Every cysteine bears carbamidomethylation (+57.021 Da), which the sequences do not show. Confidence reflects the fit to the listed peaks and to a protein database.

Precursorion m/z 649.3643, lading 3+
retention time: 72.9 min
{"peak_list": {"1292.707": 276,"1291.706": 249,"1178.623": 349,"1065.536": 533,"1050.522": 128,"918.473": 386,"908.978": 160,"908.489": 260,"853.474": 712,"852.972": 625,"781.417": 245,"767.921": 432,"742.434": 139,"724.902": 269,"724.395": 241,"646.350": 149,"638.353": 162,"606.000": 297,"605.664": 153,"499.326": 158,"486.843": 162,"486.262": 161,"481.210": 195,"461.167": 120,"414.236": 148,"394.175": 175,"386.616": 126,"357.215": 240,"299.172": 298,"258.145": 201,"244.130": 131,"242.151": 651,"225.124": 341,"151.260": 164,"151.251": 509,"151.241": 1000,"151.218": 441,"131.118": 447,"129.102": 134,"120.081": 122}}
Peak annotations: 120.081 (imm. F), 129.102 (y1-H2O), 225.124 (b2-NH3), 242.151 (b2), 244.130 (int(SGV)), 258.145 (y2-NH3), 299.172 (b3), 357.215 (int(ISGV)), 638.353 (b7-NH3), 646.350 (y10++), 724.395 (y12++), 724.902 (y12++ isotope), 767.921 (y13++), 781.417 (y6), 852.972 (y15++), 853.474 (y15++ isotope), 908.489 (y16-NH3++), 918.473 (y7), 1065.536 (y8), 1178.623 (y9), 1291.706 (y10), 1292.707 (y10 isotope)
What it could be:
1) LQGISGVILFHETLYQK, 0.99
Elemental formula: C91H144N22O25 | Error: +1.9 ppm | Intensity explained: 60% | From protein: Fructose-bisphosphate aldolase (A0A0K2TGP7) | Residues: 76-92 | Taxon: Lepeophtheirus salmonis

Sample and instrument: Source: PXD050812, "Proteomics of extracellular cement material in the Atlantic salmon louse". The origin of the sample is Lepeophtheirus salmonis. Conditions of this sample: material: cement (egg string material); time: adult female; extract: SDS-PAGE gel band at 100 kDa. The peptides come from proteins digested with trypsin. The measurements used Orbitrap Eclipse as the mass spectrometer and HCD for fragmentation.